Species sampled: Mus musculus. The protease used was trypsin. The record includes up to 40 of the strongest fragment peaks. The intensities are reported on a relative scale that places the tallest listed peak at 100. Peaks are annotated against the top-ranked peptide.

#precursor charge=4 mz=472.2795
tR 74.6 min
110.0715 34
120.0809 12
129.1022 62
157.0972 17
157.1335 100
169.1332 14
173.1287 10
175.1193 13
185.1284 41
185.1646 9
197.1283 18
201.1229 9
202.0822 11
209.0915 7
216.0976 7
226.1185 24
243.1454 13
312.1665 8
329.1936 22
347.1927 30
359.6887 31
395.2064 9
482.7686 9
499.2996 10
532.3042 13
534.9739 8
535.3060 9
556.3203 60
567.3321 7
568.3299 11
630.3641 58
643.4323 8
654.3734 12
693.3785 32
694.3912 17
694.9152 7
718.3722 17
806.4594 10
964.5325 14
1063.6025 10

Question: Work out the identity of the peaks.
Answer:
175.1193	y1 +R
329.1936	y3 +PG
499.2996	y5 +AV
556.3203	y6 +G
693.3785	y7 +H
347.1927	y7²⁺
806.4594	y8 +L
964.5325	y10 +SA
482.7686	y10²⁺
1063.6025	y11 +V
532.3042	y11²⁺
630.3641	y13²⁺ +PV
534.9739	y16³⁺ +TNK
185.1284	b2 +AL
312.1665	y3-NH3
157.1335	a2
169.1332	int PV-CO
173.1287	int VT-CO
197.1283	int PV
201.1229	int VT
216.0976	int TN
243.1454	int NK
110.0715	immonium H
535.3060	y16³⁺+i

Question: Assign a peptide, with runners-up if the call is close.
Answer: ALVTNKPVVSALHGAVPGR (99%)

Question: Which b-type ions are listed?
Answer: b2.

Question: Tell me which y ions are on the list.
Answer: y1, y3, y5, y6, y7, y8, y10, y11, y13 and y16.

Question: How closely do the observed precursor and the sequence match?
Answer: A theoretical m/z of 472.2797 puts the error at -0.5 ppm.